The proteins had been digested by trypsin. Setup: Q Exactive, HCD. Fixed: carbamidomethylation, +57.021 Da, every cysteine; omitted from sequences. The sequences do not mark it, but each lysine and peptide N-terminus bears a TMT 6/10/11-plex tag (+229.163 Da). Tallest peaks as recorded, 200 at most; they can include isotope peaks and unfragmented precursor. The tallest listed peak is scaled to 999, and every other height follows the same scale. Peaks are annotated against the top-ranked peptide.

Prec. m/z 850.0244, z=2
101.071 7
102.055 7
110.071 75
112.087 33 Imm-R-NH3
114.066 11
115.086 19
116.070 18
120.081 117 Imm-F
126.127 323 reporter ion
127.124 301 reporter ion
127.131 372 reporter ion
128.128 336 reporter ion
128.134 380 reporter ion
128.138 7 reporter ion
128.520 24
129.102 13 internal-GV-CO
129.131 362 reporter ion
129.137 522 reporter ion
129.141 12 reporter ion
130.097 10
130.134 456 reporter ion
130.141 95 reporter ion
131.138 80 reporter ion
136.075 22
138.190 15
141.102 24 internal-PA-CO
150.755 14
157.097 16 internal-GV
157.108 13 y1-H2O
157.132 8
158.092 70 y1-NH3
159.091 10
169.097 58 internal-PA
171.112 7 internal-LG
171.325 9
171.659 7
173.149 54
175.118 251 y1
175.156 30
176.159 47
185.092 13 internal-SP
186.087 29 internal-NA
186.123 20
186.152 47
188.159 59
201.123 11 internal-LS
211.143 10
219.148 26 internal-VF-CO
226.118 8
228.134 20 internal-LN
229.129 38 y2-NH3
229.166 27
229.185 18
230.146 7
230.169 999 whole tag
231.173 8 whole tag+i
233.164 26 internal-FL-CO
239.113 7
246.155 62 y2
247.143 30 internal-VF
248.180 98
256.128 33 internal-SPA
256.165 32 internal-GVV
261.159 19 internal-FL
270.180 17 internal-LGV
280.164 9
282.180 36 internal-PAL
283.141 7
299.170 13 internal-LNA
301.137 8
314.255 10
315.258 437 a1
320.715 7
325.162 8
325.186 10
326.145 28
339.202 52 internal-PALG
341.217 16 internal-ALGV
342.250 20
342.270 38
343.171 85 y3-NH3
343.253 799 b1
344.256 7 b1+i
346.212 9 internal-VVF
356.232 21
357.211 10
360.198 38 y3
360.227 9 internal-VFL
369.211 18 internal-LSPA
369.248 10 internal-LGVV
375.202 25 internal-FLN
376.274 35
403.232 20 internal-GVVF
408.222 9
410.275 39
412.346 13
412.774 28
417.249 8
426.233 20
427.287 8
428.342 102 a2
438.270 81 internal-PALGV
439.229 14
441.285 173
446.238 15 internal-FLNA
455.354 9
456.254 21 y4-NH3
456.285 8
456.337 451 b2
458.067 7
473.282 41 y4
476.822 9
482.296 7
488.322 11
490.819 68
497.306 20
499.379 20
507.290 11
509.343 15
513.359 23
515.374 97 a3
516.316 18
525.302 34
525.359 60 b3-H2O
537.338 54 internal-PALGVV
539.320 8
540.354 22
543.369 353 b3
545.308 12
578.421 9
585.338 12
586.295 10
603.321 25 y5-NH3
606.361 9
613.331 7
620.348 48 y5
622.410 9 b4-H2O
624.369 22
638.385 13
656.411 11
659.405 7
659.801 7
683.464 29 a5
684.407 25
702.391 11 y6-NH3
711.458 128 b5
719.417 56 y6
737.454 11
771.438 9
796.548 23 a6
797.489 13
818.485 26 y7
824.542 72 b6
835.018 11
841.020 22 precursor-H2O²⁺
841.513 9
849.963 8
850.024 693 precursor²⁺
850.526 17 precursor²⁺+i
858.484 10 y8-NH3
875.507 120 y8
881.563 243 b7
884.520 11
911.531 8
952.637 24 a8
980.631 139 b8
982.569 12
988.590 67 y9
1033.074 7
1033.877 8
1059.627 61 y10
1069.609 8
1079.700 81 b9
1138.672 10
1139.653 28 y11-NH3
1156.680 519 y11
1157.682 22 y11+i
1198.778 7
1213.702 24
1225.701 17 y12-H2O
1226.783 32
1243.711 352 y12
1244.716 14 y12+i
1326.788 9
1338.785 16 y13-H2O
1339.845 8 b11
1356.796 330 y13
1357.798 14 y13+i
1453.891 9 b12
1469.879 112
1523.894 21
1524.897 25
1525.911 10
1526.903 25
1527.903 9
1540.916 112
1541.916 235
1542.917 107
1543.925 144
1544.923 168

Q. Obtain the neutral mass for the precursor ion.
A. 1698.034 Da. Working: subtract the proton mass 1.00728 from the m/z, then multiply by 2.

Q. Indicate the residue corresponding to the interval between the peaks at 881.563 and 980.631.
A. The gap comes to 99.068. The residue that fits is valine (V), residue mass 99.068.

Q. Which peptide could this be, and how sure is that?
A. LLSPALGVVFLNAR
How sure: 99%
Alternatives: none close

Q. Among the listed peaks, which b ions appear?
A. b1, b2, b3, b5, b6, b7, b8, b9, b11 and b12.

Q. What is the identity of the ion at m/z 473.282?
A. m/z 473.282 is due to y4, that is, the last 4 residues (LNAR), charge 1+.

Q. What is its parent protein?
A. Microtubule-associated protein 1S (Map1s, Q8C052), residues 322 to 335.